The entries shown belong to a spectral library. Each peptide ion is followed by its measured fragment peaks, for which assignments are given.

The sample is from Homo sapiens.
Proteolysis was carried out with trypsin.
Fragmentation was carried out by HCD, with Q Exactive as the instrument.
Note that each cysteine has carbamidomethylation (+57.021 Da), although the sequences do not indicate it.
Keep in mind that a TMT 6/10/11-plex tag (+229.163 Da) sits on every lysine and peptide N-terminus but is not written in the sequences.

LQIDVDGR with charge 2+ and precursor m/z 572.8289
[
> 120.081 4
> 136.076 5
> 157.108 1 y1-H2O
> 158.092 11 y1-NH3
> 172.108 3
> 173.092 3
> 173.150 3
> 175.119 12 y1
> 176.160 1
> 178.628 3
> 186.153 1
> 188.160 3
> 198.088 2
> 213.087 1
> 215.103 2 internal-DV
> 215.114 9 y2-NH3
> 227.155 1
> 229.118 2 internal-ID
> 230.170 51 tag ion
> 232.140 100 y2
> 248.181 13
> 289.208 1
> 312.130 1
> 315.259 13 a1
> 317.204 2
> 327.213 3
> 330.141 4 y3-NH3
> 340.151 1
> 343.254 21 b1
> 347.167 3 y3
> 360.280 1
> 376.275 13
> 390.184 1
> 429.209 1 y4-NH3
> 430.286 3
> 443.318 4 a2
> 446.236 21 y4
> 446.266 1
> 458.281 3
> 471.313 24 b2
> 471.345 1
> 473.329 1
> 489.359 1
> 538.314 1
> 539.342 1
> 543.372 2
> 552.002 1
> 556.403 4 a3
> 561.263 3 y5
> 584.396 8 b3
> 602.370 5
> 627.440 1
> 674.348 4 y6
> 698.421 1
> 699.424 38 b4
> 798.494 3 b5
> 802.409 4 y7
> 913.518 21 b6
> 915.491 5
> 970.524 1
> 972.511 4
> 986.523 5
> 987.526 9
> 989.534 13
]
Confidence in the match: firm

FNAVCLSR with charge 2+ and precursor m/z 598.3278
[
> 120.081 8 imm(F)
> 133.043 15 imm(C(cam))
> 136.076 9
> 146.060 4
> 158.092 16 y1-NH3
> 173.149 5
> 175.119 44 y1
> 176.160 3
> 186.087 5
> 186.153 6
> 188.160 8
> 212.103 4
> 230.170 100 tag ion
> 245.125 10 y2-NH3
> 246.127 13
> 248.181 24
> 262.151 7 y2
> 273.213 11
> 280.158 8
> 301.244 5
> 343.255 7
> 345.197 9
> 349.245 12 a1
> 359.213 14
> 375.235 7 y3
> 376.276 27
> 377.239 13 b1
> 458.281 6
> 472.297 28
> 491.281 19 b2
> 504.335 5
> 518.239 10 y4-NH3
> 534.323 11 a3
> 535.265 6 y4
> 552.820 6
> 562.319 47 b3
> 565.826 4
> 565.864 6
> 576.375 5
> 589.321 11 parent-H2O++
> 589.815 6 parent-NH3++
> 592.329 7
> 621.344 7
> 622.347 9
> 633.393 10 a4
> 634.334 8 y5
> 661.389 37 b4
> 705.374 11 y6
> 730.411 9
> 793.421 6 a5
> 802.390 4 y7-NH3
> 816.982 5
> 817.484 8
> 818.983 8
> 819.414 18 y7
> 821.418 25 b5
> 934.500 7 b6
> 966.485 17
> 1020.503 5
> 1023.506 9
> 1037.517 7
> 1038.519 40
> 1040.529 34
> 1041.526 56
]
Confidence in the match: firm

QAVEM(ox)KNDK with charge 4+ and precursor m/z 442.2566
[
> 136.076 5
> 158.092 2
> 166.053 9
> 173.150 2
> 175.119 12
> 176.159 2
> 188.160 4
> 195.077 4
> 213.087 2
> 230.170 68 tag ion
> 247.197 5
> 248.181 24
> 250.673 9
> 273.658 5
> 283.178 3
> 293.184 8
> 313.243 2
> 330.235 15 a1
> 331.162 3
> 331.218 6
> 336.702 3
> 357.230 9
> 358.229 66 b1
> 365.203 3
> 368.198 4
> 372.245 2
> 374.701 2
> 376.276 42 y1
> 377.742 41
> 380.909 8
> 401.271 15 a2
> 409.741 28
> 409.773 5
> 426.504 6
> 426.754 7
> 428.262 4
> 429.236 3
> 429.266 100 b2
> 446.246 3
> 482.297 10
> 486.788 2
> 487.289 37
> 491.303 27 y2
> 500.340 5 a3
> 514.318 2
> 515.303 18
> 523.815 5
> 528.335 24 b3
> 542.313 11
> 542.351 2
> 546.309 5
> 565.340 5
> 579.331 27
> 588.337 21
> 598.302 2
> 606.329 9
> 616.313 2
> 629.381 2 a4
> 638.372 2
> 655.397 2
> 657.375 13 b4
> 685.373 2
> 806.461 2
> 1000.535 2
]
Confidence in the match: firm

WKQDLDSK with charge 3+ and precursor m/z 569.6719
[
> 120.081 9
> 136.076 5
> 158.093 3
> 173.150 7
> 175.119 9
> 176.160 7
> 186.153 6
> 188.160 6
> 230.170 100 tag ion
> 248.181 22
> 251.153 3
> 345.197 5
> 351.709 7
> 352.211 10
> 359.214 3
> 373.261 3
> 376.276 30 y1
> 387.258 6 b2++
> 388.255 6 a1
> 416.250 6 b1
> 437.290 2
> 439.732 6
> 463.308 51 y2
> 472.298 5
> 473.329 6
> 505.319 13
> 508.300 2
> 508.800 60 b4++
> 508.837 2
> 529.320 3
> 530.612 2
> 563.671 3 parent-H2O+++
> 564.000 5 parent-NH3+++
> 578.337 8 y3
> 589.325 3
> 604.390 6
> 622.855 21 b6++
> 646.384 14 y7++
> 657.378 6
> 691.418 21 y4
> 726.400 2
> 739.425 8
> 739.928 8
> 744.415 7
> 766.432 6
> 767.937 7
> 774.942 26
> 775.442 49
> 776.947 38
> 806.450 6 y5
> 858.466 5
> 859.470 8
> 862.473 8
> 934.505 6 y6
> 1087.574 9
> 1089.586 3
> 1091.592 3
> 1134.634 2
> 1320.713 5
> 1374.736 3
> 1390.757 7
> 1392.751 13
> 1396.775 6
> 1398.766 13
]
Confidence in the match: firm

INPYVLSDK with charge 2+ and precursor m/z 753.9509
[
> 120.081 2
> 136.076 5 imm(Y)
> 173.149 4
> 175.119 2
> 175.156 2
> 176.160 4
> 186.153 2
> 188.160 4
> 212.103 2 internal-NP
> 229.167 5
> 229.186 1
> 230.158 2
> 230.170 100 tag ion
> 230.182 1
> 233.128 3 internal-PY-CO
> 248.180 5
> 261.123 7 internal-PY
> 313.244 1
> 315.259 29 a1
> 342.271 1
> 343.254 39 b1
> 358.140 2
> 360.192 7 internal-PYV
> 375.167 8 internal-NPY
> 375.272 2
> 376.275 52 y1
> 412.276 1
> 413.307 1
> 429.302 10 a2
> 456.295 1
> 457.209 2
> 457.297 45 b2
> 457.329 1
> 474.234 5 internal-NPYV
> 491.301 9 y2
> 554.349 6 b3
> 560.323 1 y3-H2O
> 577.331 1
> 578.334 24 y3
> 689.419 12 a4
> 691.418 26 y4
> 717.412 21 b4
> 745.437 5 parent-NH3++
> 788.484 7 a5
> 790.486 13 y5
> 815.485 1
> 816.481 19 b5
> 929.562 8 b6
> 953.552 6 y6
> 1007.534 1
> 1032.594 1 y7-H2O
> 1050.603 28 y7
> 1131.624 7 b8
> 1147.612 1 y8-NH3
> 1149.635 2
> 1164.644 16 y8
> 1175.608 3
> 1269.690 1
> 1277.733 4
> 1331.764 1
> 1332.746 3
> 1348.767 10
> 1349.763 14
> 1352.772 8
]
Confidence in the match: firm

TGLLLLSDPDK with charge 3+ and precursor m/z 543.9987
[
> 157.061 1
> 173.150 1
> 176.160 1
> 183.113 2 internal-LS-H2O
> 185.092 4 internal-DP-CO
> 188.160 1
> 199.181 4 internal-LL-CO
> 201.123 1 internal-LS
> 213.087 3 internal-DP
> 227.175 2 internal-LL
> 230.170 21 tag ion
> 248.181 2
> 294.681 27 y3++
> 296.197 2
> 298.140 2
> 303.223 1 a1
> 313.243 1
> 331.218 4 b1
> 334.676 3
> 344.213 1
> 359.249 2 y1-NH3
> 375.272 2
> 376.275 53 y1
> 388.239 12 b2
> 473.293 1 y2-H2O
> 473.328 16 a3
> 474.276 1 y2-NH3
> 490.300 1
> 491.302 37 y2
> 500.321 2
> 501.323 62 b3
> 570.344 2 y3-H2O
> 570.418 1
> 586.413 12 a4
> 587.352 3
> 588.355 74 y3
> 613.404 5
> 614.407 100 b4
> 629.345 4
> 699.497 7 a5
> 703.382 5 y4
> 726.489 2
> 727.491 58 b5
> 742.429 1
> 790.415 8 y5
> 840.575 4 b6
> 903.499 2 y6
> 927.607 1 b7
> 1042.632 4 b8
]
Confidence in the match: firm